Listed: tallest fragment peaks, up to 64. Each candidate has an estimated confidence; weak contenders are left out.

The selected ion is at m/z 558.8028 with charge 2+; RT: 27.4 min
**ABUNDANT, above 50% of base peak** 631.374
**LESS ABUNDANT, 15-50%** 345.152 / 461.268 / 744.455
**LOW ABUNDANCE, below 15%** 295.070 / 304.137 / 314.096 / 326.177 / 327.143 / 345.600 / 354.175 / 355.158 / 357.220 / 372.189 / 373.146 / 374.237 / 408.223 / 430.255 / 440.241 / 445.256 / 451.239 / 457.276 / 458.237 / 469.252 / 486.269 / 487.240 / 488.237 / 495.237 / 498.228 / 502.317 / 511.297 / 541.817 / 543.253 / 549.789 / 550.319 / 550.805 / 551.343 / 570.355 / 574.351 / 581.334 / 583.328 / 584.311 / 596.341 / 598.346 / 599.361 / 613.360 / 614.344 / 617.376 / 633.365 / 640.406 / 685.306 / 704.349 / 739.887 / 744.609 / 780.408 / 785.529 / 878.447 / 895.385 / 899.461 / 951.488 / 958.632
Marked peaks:
345.152  a_4
373.146  b_4
374.237  y_3
461.268  y_4
543.253  b_6
574.351  y_5
613.360  y_6-H2O
614.344  y_6-NH3
631.374  y_6
744.455  y_7
Proposed peptides:
1. (-17.03)-QGGFLGLSNIK	99%
Mods: cyclisation to pyroglutamate on the N-terminus | Chemical formula: C51H81N13O15 | Precursor error: -5.8 ppm | Bonds covered: 5 of 10 | Taxon: Homo sapiens | Order not shown by the fragments: Q1-F4, N9-K11

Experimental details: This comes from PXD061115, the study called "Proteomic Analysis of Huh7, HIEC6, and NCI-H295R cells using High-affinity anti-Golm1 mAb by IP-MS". Species sampled: Homo sapiens. Recorded for this sample: strain: HIEC-6; treatment: anti-Golm1 (GP73) antibody pull-down; extract: immunoprecipitation. Proteins were cut into peptides with trypsin. Instrument of acquisition: Bruker Daltonics timsTOF series.